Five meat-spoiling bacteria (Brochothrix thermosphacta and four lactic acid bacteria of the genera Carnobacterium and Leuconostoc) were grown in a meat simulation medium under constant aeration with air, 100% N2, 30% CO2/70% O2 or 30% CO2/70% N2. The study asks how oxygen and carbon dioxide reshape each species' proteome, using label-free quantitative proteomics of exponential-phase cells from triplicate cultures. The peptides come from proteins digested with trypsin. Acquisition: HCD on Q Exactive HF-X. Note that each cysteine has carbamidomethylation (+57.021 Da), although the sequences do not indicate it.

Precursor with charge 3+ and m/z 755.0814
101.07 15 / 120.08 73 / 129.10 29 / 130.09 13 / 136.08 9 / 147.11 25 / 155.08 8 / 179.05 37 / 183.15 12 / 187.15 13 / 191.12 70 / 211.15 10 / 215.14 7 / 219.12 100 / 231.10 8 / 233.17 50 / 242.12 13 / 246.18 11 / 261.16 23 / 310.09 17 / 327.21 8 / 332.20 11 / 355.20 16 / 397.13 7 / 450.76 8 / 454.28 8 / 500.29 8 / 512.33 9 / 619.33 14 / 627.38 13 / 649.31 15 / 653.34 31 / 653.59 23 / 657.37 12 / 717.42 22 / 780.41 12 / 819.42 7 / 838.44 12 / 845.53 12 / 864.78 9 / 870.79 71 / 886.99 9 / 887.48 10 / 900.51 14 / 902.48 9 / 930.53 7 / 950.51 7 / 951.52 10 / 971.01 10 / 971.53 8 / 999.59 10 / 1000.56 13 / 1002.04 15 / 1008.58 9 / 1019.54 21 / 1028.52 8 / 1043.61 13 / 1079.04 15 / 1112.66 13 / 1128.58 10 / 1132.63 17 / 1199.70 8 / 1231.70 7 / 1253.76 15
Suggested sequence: LFTEADIELVLGTNKPNFNK (0.90)
Bonds covered: 9 of 19; Protein match: N-acetyltransferase (BTBSAS_280016, A0A1D2K1M5); Taxon: Brochothrix thermosphacta; Order not fixed by the main ion series: L1-F2, A5-L9, G12-K15, P16-F18
Peak labels: 120.08 F immonium, 129.10 y1-H2O, 130.09 y1-NH3, 147.11 y1, 233.17 a2, 261.16 b2, 619.33 y5, 886.99 y16++, 951.52 y17++, 1002.04 b18++, 1019.54 y9, 1132.63 y10, 1231.70 y11